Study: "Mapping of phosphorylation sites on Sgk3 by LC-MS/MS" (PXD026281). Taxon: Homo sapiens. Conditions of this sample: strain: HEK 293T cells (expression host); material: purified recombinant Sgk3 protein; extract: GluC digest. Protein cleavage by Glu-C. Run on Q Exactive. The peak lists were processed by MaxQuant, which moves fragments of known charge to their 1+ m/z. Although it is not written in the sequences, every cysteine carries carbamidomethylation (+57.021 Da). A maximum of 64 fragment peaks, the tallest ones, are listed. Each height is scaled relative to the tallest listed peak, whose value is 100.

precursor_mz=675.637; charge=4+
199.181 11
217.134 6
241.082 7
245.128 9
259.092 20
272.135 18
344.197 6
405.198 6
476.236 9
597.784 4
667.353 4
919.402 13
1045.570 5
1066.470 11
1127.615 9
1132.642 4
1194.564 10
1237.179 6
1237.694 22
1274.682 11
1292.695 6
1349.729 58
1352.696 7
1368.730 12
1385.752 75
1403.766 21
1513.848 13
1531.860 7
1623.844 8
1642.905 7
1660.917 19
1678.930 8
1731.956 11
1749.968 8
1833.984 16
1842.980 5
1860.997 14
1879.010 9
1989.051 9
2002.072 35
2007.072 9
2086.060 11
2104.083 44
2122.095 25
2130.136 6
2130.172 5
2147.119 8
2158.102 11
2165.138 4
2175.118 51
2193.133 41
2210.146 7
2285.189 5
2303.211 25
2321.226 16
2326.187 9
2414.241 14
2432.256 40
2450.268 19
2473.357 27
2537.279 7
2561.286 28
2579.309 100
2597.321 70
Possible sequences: {"LIPFVKPAPIEQEPSKKQKKQHE": "90%"}
Chemical formula: C124H203N33O34
Monoisotopic mass: 2698.5170 Da
Explained intensity: 17%
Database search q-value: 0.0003
From protein: Serine--tRNA ligase, cytoplasmic (SARS1, P49591)
Protein positions: 467-489
Taxon: Homo sapiens
Order taken from the database: P3-V5, P7-A8, P9-I10, E11-E13, P14-E23
Annotation:
| m/z | ion |
|---|---|
| 199.181 | a2 |
| 1237.179 | y21++ |
| 1237.694 | y10 |
| 1349.729 | y11-NH3 |
| 1623.844 | y13 |
| 1833.984 | y15 |
| 2002.072 | y17 |
| 2130.172 | y18 |
| 2473.357 | y21 |